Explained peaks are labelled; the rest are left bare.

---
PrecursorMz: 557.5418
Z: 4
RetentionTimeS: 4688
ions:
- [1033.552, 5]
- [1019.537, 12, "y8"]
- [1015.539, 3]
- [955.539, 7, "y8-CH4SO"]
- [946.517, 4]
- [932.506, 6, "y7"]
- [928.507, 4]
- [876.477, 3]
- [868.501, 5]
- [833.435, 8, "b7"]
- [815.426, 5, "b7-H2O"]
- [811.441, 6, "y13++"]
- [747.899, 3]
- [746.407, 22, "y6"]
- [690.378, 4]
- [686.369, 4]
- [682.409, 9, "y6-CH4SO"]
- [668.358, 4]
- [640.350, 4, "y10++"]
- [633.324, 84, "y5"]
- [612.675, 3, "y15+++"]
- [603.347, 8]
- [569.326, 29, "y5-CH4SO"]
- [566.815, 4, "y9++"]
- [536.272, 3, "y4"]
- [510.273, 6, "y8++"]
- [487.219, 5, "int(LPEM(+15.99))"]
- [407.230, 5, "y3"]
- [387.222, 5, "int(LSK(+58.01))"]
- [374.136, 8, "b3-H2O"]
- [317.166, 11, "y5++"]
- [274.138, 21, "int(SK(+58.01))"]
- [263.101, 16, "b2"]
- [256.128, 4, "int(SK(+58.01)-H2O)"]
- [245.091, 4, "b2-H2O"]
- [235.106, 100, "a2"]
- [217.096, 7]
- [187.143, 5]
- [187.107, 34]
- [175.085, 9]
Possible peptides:
  DFETLKVDFLSK(+58.01)LPEM(+15.99)LK (confidence 75%)

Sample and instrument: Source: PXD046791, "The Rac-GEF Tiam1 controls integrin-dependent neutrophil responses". The sample comes from Mus musculus. Conditions of this sample: material: neutrophils; treatment: fMLP; bait GST-Rac1-G15A; extract: GST-Rac1-G15A pull-down, high-pH reversed-phase fractions. The protease used was trypsin. The fragmentation method was HCD, and the measurements were made on Orbitrap Fusion Lumos.